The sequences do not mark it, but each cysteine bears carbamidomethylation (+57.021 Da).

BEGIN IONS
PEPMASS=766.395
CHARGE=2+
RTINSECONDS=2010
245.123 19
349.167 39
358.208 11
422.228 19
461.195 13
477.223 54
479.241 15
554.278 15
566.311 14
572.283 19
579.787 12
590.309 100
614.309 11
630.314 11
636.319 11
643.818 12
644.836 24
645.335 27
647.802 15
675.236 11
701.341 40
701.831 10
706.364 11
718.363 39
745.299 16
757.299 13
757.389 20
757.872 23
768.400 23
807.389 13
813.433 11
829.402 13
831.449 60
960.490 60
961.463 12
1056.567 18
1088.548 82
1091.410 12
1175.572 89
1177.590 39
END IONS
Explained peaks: {"349.167": "y3", "477.223": "y4", "590.309": "y5", "718.363": "y6", "831.449": "y7", "960.490": "y8", "1088.548": "y9", "1175.572": "y10", "644.836": "y11^2", "701.341": "b7", "813.433": "y7-H2O", "579.787": "y10-NH3^2", "636.319": "y11-NH3^2", "757.389": "prec-H2O^2", "757.872": "prec-NH3^2", "645.335": "y11^2 iso1"}
Peptide: SGVLSQELQLQSDK
Assignment confidence: almost certain
Matched intensity: 65%
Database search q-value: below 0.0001
Order not fixed by the main ion series: S1-V3, S12-K14

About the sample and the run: Experimental condition: organism: Macaca fascicularis; material: sperm. Proteins were cut into peptides with trypsin. MS/MS acquired on timsTOF Pro.